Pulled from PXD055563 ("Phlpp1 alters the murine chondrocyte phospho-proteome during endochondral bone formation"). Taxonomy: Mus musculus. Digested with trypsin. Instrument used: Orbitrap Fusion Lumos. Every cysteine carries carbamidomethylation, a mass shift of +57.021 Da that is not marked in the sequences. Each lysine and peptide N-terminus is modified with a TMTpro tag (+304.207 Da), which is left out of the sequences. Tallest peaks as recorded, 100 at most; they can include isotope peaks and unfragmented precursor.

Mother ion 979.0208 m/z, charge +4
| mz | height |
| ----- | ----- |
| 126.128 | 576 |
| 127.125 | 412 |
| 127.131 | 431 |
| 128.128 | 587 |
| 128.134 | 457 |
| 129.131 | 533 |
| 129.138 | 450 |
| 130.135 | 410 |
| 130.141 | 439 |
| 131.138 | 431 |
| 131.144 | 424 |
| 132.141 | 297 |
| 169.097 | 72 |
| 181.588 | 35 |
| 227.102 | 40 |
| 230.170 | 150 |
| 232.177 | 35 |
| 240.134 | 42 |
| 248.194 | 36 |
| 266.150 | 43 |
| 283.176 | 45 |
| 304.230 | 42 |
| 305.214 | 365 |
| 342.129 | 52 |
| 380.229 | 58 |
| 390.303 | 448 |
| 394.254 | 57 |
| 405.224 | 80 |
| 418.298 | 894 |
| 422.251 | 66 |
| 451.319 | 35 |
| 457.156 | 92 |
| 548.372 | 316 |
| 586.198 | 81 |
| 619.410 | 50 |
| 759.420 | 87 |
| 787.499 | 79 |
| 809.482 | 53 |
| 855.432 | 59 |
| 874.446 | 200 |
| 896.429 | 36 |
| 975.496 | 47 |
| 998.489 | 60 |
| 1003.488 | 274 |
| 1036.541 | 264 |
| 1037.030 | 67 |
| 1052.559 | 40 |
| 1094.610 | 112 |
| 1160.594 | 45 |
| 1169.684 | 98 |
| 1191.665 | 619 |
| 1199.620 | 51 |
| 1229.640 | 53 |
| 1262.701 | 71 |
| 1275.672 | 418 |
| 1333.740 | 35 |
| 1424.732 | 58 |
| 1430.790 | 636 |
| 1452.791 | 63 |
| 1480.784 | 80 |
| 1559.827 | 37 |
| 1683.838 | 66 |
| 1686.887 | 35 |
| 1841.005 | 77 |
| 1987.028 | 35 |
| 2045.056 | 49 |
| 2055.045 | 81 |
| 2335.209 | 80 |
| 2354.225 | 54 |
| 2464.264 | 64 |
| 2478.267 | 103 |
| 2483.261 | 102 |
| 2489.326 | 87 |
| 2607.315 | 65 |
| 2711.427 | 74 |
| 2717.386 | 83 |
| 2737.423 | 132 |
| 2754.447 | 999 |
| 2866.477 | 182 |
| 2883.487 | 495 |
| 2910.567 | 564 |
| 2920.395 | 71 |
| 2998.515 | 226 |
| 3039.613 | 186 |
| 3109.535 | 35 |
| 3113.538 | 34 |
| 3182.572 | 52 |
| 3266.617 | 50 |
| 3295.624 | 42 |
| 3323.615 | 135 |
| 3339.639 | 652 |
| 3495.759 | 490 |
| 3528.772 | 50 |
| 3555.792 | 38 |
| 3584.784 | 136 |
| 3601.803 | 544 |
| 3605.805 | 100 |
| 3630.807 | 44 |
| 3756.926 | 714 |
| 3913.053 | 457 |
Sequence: no reliable match
Neutral mass: 3912.054 Da